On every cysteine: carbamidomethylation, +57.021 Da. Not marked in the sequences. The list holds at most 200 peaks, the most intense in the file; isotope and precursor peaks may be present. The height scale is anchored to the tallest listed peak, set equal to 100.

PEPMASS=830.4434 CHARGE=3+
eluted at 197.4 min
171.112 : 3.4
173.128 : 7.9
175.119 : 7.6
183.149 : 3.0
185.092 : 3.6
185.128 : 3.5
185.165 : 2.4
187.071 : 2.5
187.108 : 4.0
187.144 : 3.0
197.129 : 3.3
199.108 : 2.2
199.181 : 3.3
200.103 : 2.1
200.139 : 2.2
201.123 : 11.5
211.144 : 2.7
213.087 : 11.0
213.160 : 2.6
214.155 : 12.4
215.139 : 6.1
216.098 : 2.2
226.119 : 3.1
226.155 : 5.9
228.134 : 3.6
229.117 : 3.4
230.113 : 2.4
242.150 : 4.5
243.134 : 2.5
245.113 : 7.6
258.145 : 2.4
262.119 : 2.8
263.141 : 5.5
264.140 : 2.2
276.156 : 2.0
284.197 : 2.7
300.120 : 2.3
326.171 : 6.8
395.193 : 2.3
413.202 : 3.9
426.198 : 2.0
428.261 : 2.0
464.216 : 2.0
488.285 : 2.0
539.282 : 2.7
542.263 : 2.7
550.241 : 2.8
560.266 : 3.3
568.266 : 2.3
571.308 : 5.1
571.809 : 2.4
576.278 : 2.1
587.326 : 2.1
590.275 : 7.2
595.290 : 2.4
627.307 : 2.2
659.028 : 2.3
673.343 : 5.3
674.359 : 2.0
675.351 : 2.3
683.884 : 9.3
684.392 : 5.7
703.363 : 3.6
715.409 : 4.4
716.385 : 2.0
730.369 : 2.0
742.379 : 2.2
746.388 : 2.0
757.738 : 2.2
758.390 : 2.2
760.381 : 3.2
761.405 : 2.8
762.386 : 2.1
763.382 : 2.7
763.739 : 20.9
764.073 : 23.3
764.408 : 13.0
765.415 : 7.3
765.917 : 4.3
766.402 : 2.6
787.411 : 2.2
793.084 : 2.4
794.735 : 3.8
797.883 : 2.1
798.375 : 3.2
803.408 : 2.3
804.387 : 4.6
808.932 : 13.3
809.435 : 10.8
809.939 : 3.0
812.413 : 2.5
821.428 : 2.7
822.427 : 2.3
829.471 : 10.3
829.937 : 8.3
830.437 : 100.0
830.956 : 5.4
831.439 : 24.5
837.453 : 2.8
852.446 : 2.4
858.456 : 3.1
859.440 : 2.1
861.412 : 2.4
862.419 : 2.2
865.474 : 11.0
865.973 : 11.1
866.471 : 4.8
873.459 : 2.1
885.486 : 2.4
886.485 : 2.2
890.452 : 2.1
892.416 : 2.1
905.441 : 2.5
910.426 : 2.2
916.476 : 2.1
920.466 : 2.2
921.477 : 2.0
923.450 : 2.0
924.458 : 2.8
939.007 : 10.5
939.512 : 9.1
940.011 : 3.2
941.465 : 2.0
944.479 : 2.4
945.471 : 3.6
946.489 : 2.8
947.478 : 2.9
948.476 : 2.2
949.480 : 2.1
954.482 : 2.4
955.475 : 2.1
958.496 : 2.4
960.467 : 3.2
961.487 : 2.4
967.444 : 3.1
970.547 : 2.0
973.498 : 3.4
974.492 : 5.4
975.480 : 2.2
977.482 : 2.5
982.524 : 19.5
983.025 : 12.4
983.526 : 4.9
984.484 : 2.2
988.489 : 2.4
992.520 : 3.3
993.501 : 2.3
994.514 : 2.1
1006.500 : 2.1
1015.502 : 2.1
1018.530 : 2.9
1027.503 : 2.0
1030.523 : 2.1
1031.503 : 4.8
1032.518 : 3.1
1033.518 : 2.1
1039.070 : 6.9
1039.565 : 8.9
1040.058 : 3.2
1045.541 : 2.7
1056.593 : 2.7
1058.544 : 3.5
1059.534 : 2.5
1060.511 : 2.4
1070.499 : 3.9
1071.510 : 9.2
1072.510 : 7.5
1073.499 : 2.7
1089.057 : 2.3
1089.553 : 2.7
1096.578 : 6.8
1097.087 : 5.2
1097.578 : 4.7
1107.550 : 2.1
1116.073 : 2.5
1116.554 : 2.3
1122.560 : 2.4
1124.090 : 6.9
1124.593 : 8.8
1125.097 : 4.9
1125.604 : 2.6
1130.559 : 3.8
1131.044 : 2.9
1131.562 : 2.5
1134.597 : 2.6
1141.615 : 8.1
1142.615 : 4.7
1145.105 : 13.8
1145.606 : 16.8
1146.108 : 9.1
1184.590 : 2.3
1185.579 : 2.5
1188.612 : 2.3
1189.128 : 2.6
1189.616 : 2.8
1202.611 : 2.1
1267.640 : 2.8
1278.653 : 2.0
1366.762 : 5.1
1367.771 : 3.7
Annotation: y2 at 276.156, y7 at 803.408, y10 at 1141.615, y10^2+ at 571.308, y12 at 1366.762, y12^2+ at 683.884, y14^2+ at 808.932, y15^2+ at 865.474, y16^2+ at 939.007, y17^2+ at 982.524, y18^2+ at 1039.070, y19^2+ at 1096.578, y20^2+ at 1145.105, y20^3+ at 763.739, y21^2+ at 1188.612, b2 at 201.123, b4 at 413.202, b7 at 760.381, b14^2+ at 787.411, y2-H2O at 258.145, b4-H2O at 395.193, b7-H2O at 742.379, b11-H2O at 1202.611, a2 at 173.128, internal SPD at 300.120, internal PDL at 326.171, y10^2+ isotope at 571.809, y12^2+ isotope at 684.392, y20^3+ isotope at 764.073, y20^3+ 2nd isotope at 764.408, y14^2+ isotope at 809.435, y14^2+ 2nd isotope at 809.939, y15^2+ isotope at 865.973, y15^2+ 2nd isotope at 866.471, y16^2+ isotope at 939.512, y16^2+ 2nd isotope at 940.011, y17^2+ isotope at 983.025, y17^2+ 2nd isotope at 983.526, y18^2+ isotope at 1039.565, y18^2+ 2nd isotope at 1040.058, y19^2+ isotope at 1097.087, y10 isotope at 1142.615, y20^2+ isotope at 1145.606, y20^2+ 2nd isotope at 1146.108, y12 isotope at 1367.771
Best candidate: LSPDLSFLSYPKPQLEEVAVEK (strong)
Formula: C115H181N25O36 | Calculated monoisotopic mass: 2488.3101 Da | Intensity explained: 35% | Cleavages seen: 13 of 21 | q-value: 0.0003 | Precursor neutral mass: 2488.308 Da

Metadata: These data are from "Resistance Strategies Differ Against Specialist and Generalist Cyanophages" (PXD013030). Experimental condition: organism: Synechococcus; treatment: cyanophage infection. Digest: trypsin. Instrument: Q Exactive, HCD.